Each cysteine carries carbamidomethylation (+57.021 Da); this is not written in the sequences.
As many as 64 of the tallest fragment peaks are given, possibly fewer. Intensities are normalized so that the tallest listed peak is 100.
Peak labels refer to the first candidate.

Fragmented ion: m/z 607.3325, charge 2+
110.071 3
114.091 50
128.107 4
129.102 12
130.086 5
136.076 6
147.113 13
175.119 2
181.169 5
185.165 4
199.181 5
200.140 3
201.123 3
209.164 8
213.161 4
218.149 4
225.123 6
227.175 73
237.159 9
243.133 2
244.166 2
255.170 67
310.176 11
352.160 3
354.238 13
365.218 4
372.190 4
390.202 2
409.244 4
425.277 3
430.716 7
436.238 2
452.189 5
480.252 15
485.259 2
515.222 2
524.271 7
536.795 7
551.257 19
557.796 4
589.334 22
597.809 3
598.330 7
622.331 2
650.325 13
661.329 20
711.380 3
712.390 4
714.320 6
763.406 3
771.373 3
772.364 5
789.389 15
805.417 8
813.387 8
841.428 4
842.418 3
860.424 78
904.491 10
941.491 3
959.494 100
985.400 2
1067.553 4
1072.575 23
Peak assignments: immonium H at 110.071 | a1 at 114.091 | y1-H2O at 129.102 | y1-NH3 at 130.086 | immonium Y at 136.076 | y1 at 147.113 | int LV-CO at 185.165 | int LV at 213.161 | a2 at 227.175 | b2-H2O at 237.159 | b2 at 255.170 | y2 at 310.176 | int HDV at 352.160 | b3 at 354.238 | y3 at 409.244 | b4 at 425.277 | y7(2+) at 430.716 | int AQHD at 452.189 | y8(2+) at 480.252 | int HDVY at 515.222 | y4 at 524.271 | y9(2+) at 536.795 | precursor-H2O(2+) at 598.330 | y5 at 661.329 | y6-H2O at 771.373 | y6-NH3 at 772.364 | y6 at 789.389 | b7 at 805.417 | y7-H2O at 842.418 | y7 at 860.424 | b8 at 904.491 | y8-H2O at 941.491 | y8 at 959.494 | b9 at 1067.553 | y9 at 1072.575
Suggested sequence: [Acetyl]-VLVAQHDVYK
How sure: secure
Monoisotopic mass: 1212.6503 Da; Error: +0.1 ppm; Intensity explained: 80%; Backbone bonds with an ion: 9 of 9; Source protein: Electron transfer flavoprotein subunit alpha, mitochondrial (ETFA, P13804); Location: 76-85

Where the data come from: The sample was prepared from Homo sapiens. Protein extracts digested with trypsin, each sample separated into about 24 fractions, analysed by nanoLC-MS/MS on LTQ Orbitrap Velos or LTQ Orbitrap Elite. Digestion enzyme: trypsin. Precursors were fragmented using HCD.